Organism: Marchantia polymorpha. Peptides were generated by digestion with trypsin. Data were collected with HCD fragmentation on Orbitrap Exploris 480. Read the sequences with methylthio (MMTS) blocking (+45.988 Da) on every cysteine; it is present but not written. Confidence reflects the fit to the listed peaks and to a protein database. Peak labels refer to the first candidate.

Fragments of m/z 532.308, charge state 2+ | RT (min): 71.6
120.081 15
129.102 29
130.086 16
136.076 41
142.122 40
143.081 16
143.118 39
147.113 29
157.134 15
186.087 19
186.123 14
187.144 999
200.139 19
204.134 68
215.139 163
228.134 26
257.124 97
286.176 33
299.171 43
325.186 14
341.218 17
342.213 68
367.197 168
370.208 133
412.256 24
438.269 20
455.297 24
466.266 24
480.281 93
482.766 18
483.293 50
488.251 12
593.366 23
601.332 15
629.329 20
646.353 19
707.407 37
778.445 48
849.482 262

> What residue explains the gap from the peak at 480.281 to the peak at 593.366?
The observed gap, 113.085, agrees with the residue mass of leucine or isoleucine (L/I), 113.084.

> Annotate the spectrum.
- 147.113: y1 +K
- 204.134: y2 +G
- 367.197: y3 +Y
- 480.281: y4 +L
- 593.366: y5 +I
- 707.407: y6 +N
- 778.445: y7 +A
- 849.482: y8 +A
- 215.139: b2 +TI
- 286.176: b3 +A
- 129.102: y1-H2O
- 130.086: y1-NH3
- 186.123: y2-H2O
- 187.144: a2
- 143.081: int AA
- 186.087: int AN
- 200.139: int NI-CO
- 228.134: int NI
- 257.124: int AAN
- 299.171: int ANI
- 341.218: int NIL
- 370.208: int IAAN
- 412.256: int ANIL
- 136.076: immonium Y

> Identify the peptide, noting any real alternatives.
1) TIAANILYGK (firm, 99%)

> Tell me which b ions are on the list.
b2 and b3.